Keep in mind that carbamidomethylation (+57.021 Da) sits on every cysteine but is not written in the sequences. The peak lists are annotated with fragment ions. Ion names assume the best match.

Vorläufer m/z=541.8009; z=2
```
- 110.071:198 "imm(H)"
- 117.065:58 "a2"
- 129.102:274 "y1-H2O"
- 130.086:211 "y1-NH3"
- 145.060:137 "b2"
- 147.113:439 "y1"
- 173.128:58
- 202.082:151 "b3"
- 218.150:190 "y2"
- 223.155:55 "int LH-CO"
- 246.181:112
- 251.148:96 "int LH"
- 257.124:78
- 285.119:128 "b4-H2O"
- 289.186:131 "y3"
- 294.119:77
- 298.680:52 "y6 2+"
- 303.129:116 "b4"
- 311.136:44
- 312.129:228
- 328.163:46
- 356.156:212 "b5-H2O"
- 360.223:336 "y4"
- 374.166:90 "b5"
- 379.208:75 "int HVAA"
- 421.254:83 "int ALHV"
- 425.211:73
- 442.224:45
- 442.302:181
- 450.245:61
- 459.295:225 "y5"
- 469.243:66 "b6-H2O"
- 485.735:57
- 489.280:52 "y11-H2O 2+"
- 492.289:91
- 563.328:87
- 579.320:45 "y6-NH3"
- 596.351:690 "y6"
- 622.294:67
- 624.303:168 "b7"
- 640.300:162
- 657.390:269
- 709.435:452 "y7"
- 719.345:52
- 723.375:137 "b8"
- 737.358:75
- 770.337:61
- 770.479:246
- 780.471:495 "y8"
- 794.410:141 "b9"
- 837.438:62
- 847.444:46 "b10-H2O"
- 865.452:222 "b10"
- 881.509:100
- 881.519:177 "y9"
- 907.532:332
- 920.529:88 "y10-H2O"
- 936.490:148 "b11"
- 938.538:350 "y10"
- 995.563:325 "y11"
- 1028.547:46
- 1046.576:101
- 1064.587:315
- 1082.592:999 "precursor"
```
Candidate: SGGTALHVAAAK
Estimated confidence: 99%
Chemical formula: C46H79N15O15
Monoisotopic mass: 1081.5880 Da
Explained intensity: 72%
Bond coverage: 11 of 11
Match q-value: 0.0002
Measured neutral mass: 1081.587 Da
Order not fixed by the main ion series: none

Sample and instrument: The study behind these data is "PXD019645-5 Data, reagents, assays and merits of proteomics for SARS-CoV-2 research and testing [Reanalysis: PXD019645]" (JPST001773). Digest: trypsin. Spectra were acquired on Orbitrap Fusion Lumos.